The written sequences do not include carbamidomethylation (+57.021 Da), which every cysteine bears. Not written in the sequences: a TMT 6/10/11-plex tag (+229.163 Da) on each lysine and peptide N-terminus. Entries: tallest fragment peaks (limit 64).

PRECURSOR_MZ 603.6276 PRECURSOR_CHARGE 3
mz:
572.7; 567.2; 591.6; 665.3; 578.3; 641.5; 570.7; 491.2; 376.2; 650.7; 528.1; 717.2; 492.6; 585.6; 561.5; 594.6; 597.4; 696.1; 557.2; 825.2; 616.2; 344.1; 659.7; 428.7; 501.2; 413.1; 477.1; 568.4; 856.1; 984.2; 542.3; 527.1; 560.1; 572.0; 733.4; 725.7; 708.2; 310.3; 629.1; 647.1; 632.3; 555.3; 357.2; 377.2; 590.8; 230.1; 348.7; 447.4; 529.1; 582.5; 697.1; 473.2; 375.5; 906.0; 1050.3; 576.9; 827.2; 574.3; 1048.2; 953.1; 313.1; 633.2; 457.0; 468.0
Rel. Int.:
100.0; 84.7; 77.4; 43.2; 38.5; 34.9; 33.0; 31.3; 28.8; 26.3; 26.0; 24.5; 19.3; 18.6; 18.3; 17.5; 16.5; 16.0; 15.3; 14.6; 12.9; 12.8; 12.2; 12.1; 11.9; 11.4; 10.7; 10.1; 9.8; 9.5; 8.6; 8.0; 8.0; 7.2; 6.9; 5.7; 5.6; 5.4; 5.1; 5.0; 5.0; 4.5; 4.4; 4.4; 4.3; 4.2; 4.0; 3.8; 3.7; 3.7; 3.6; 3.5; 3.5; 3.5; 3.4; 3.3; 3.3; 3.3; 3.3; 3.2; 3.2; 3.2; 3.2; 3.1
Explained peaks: 344.1 is b1, 376.2 is y1, 377.2 is y1 isotope, 413.1 is y5^2 or a2, 428.7 is b6^2, 473.2 is y2-H2O, 477.1 is y6^2, 491.2 is y2, 492.6 is b7^2, 528.1 is b3, 529.1 is b3 isotope, 557.2 is y7^2, 560.1 is y3-H2O, 572.7 is b8^2, 578.3 is y3, 616.2 is b9^2, 641.5 is y9^2, 650.7 is b10-H2O^2, 659.7 is b10^2, 665.3 is y4, 708.2 is b11-H2O^2, 717.2 is b11^2, 733.4 is y11^2, 825.2 is y5
Call: NPSPACQCSSDK
Confidence: 99%
Alternative assignments: none
Mods: only the fixed ones; Calculated monoisotopic mass: 1807.8599 Da; Mass error: +0.6 ppm; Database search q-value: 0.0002; Source protein: Phospholipid-transporting ATPase ABCA1 (Abca1, P41233); Location: 1458-1469; Protein's organism: Mus musculus; Order not shown by the fragments: P2-S3, P4-A5

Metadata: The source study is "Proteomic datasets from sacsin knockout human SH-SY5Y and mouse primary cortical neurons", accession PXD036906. Sample: Mus musculus. Protease used: trypsin. Acquired with CID fragmentation. The fragment scans are low resolution (about ±0.5 m/z).